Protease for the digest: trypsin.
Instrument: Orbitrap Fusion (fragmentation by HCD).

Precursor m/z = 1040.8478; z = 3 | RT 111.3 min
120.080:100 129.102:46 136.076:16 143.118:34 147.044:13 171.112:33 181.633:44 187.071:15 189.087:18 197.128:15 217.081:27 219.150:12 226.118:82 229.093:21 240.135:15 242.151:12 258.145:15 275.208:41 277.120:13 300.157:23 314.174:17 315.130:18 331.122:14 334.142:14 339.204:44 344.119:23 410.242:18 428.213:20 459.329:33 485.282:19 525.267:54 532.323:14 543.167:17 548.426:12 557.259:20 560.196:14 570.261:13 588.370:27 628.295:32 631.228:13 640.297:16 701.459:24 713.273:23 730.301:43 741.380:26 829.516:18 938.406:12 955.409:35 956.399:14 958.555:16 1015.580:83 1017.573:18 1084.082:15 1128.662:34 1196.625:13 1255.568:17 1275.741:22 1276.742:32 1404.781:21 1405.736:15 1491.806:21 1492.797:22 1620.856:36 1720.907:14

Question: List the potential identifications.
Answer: VASENNDPQLADFVESEFLGEQIEAIKK (prob. 0.99)

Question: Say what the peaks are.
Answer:
mz,ion
120.080,imm F
1015.580,y9
226.118,int PQ
525.267,int PQLAD
129.102,y1-H2O
339.204,int PQL
730.301,b7
275.208,y2
1620.856,y14
955.409,b9
1128.662,y10
143.118,a2
171.112,b2
459.329,y4
1276.742,y11 isotope
217.081,int SE
588.370,y5
701.459,y6
713.273,b7-NH3
344.119,int NND
300.157,int LAD
1492.797,y13 isotope
1275.741,y11
1491.806,y13
229.093,int NN
1404.781,y12
428.213,int QLAD
315.130,int GEQ
829.516,y7
189.087,int SE-CO
410.242,int PQLA
958.555,y8
258.145,b3
240.135,b3-H2O
187.071,int AD
334.142,int ADF
331.122,int SEN
277.120,int EF
242.151,int QL

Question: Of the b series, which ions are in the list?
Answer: b2, b3, b7 and b9.